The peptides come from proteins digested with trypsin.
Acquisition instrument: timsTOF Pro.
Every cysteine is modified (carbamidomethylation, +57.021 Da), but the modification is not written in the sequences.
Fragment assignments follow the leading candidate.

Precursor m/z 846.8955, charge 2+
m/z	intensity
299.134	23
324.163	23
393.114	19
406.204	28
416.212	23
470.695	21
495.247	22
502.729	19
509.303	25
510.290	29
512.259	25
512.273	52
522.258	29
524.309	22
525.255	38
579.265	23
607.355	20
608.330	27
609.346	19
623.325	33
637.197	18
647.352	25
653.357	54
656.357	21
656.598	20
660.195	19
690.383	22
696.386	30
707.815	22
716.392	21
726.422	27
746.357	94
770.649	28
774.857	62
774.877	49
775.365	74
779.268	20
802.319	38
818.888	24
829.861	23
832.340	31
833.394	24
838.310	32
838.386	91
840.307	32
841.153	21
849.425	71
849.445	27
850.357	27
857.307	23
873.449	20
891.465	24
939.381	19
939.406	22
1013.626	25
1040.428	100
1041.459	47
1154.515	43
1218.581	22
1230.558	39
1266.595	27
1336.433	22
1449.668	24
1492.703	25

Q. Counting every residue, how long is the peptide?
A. It contains 15 residues.

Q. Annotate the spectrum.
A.
1040.428  y8
746.357  y12 2+
838.386  prec-NH3 2+
653.357  b7
774.877  y13 2+
802.319  y6
522.258  b6-H2O
1266.595  y10
891.465  b9
299.134  b4
939.406  y7
873.449  b9-H2O

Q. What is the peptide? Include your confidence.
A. GSGPQLLTHYYDDAR [99%]

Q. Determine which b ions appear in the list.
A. b4, b7 and b9.

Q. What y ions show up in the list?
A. y6, y7, y8, y10, y12 and y13.

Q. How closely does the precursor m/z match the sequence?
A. -8.2 ppm, based on a calculated m/z of 846.9025.

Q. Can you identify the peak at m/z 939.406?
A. It is y7 at m/z 939.406: the last 7 residues (HYYDDAR), charge 1+.